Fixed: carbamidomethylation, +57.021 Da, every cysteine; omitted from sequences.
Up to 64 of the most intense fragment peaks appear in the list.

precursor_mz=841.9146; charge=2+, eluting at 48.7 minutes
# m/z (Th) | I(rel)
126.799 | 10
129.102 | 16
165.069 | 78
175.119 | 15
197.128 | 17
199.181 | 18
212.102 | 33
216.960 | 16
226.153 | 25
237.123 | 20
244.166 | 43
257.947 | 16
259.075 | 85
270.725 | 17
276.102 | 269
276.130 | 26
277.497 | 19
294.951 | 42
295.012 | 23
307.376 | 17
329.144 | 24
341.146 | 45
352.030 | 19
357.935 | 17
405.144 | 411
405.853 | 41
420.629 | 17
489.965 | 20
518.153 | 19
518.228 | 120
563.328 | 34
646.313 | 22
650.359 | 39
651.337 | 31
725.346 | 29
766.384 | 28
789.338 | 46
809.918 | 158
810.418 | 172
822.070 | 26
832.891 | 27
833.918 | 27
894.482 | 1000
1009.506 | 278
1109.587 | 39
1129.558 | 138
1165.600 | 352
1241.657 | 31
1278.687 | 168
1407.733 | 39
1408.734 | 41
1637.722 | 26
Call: M(ox)QELGVDPFSYRPK
Est. probability: 0.99
Elemental formula: C75H115N19O23S | Theoretical neutral mass: 1681.8134 Da | Cleavages seen: 8 of 13 | Neutral mass: 1681.815 Da | Order not fixed by the main ion series: M1-Q2, G5-V6, P8-F9, Y11-R12, P13-K14
What each peak is: 129.10 = y1-H2O, 212.10 = b2-CH4SO, 226.15 = y2-H2O, 244.17 = y2, 259.08 = b2-NH3, 276.10 = b2, 341.15 = b3-CH4SO, 405.14 = b3, 518.23 = b4, 563.33 = y4, 650.36 = y5, 725.35 = b7-CH4SO, 789.34 = b7, 809.92 = prec-CH4SO²⁺, 810.42 = prec-CH4SO²⁺ 13C, 894.48 = y7, 1009.51 = y8, 1165.60 = y10, 1278.69 = y11, 1407.73 = y12, 1408.73 = y12 13C

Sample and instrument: Taxon: Homo sapiens. Peptides were generated by digestion with trypsin. Note that fragmentation was by HCD.